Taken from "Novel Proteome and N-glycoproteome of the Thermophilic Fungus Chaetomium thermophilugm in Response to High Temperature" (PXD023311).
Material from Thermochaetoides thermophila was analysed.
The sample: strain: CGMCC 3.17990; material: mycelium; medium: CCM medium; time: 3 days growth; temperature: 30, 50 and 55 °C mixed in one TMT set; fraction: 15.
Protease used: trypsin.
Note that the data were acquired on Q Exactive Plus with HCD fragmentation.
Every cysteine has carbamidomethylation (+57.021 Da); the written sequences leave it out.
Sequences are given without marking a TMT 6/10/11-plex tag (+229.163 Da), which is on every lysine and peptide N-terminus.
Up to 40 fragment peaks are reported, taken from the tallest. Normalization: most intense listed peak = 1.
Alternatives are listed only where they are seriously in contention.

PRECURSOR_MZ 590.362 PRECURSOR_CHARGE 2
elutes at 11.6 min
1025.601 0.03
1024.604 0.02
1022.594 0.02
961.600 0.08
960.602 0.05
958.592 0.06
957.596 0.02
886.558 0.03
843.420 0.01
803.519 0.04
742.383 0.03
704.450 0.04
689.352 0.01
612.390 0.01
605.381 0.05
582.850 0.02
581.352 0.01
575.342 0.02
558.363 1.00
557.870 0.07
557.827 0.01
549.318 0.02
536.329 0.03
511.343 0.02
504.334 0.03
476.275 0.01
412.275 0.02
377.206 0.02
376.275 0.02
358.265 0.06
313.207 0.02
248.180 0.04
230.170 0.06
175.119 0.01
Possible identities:
1. M[Oxidation]VVTGAK	0.90
PTMs: oxidation on M1
Bonds covered: 5 of 6
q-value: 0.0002
Protein: Putative tata-box binding protein (CTHT_0042720, G0SAL6)
Residues the ladder does not order: G5-A6
Fragment annotation:
1025.601 0.03 (none)
1024.604 0.02 (none)
1022.594 0.02 (none)
961.600 0.08 (none)
960.602 0.05 (none)
958.592 0.06 (none)
957.596 0.02 (none)
886.558 0.03 (none)
843.420 0.01 (none)
803.519 0.04 (y6)
742.383 0.03 (none)
704.450 0.04 (y5)
689.352 0.01 (none)
612.390 0.01 (b4-CH4SO)
605.381 0.05 (y4)
582.850 0.02 (none)
581.352 0.01 (precursor-H2O²⁺)
575.342 0.02 (b3)
558.363 1.00 (precursor-CH4SO²⁺)
557.870 0.07 (none)
557.827 0.01 (none)
549.318 0.02 (none)
536.329 0.03 (none)
511.343 0.02 (b3-CH4SO)
504.334 0.03 (y3)
476.275 0.01 (b2)
412.275 0.02 (b2-CH4SO)
377.206 0.02 (b1)
376.275 0.02 (y1)
358.265 0.06 (y1-H2O)
313.207 0.02 (none)
248.180 0.04 (none)
230.170 0.06 (intact tag)
175.119 0.01 (none)